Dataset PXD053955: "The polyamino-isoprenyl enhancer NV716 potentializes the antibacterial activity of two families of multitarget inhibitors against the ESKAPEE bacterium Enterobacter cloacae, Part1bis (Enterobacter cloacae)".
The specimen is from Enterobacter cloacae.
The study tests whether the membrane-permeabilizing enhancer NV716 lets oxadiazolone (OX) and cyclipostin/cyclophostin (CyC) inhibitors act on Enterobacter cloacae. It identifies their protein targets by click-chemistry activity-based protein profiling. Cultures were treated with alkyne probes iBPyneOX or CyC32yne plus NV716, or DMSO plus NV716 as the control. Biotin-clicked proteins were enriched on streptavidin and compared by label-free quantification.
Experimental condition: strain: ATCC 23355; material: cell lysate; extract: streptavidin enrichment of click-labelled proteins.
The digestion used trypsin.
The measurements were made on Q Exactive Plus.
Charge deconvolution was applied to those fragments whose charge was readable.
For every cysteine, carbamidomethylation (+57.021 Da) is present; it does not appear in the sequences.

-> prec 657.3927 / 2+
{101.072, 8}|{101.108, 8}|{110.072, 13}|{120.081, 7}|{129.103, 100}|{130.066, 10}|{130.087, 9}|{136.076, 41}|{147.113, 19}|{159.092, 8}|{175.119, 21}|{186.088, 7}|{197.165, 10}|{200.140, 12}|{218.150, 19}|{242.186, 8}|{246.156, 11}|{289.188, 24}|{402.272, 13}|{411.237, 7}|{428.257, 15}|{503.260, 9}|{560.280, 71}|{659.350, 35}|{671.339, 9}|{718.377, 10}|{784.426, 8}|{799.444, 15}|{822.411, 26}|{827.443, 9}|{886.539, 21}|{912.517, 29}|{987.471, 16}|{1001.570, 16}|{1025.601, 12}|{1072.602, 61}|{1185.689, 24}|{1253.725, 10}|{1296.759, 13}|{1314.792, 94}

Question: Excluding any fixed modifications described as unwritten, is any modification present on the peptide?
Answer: No, nothing to report.

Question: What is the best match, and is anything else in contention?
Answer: KLADSGLNIIAAK
Confidence: 99%

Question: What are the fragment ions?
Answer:
- a1, 101.108
- y1-H2O, 129.103
- y1-NH3, 130.087
- y1, 147.113
- y2-H2O, 200.140
- y2, 218.150
- b2, 242.186
- y3, 289.188
- y4, 402.272
- y9, 886.539
- b9, 912.517
- y10, 1001.570
- b10, 1025.601
- y11, 1072.602
- y12, 1185.689

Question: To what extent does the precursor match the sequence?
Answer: Calc. m/z 657.3930, error -0.5 ppm.

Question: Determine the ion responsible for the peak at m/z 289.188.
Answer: At m/z 289.188: y3, corresponding to the last 3 residues (AAK), charge 1+.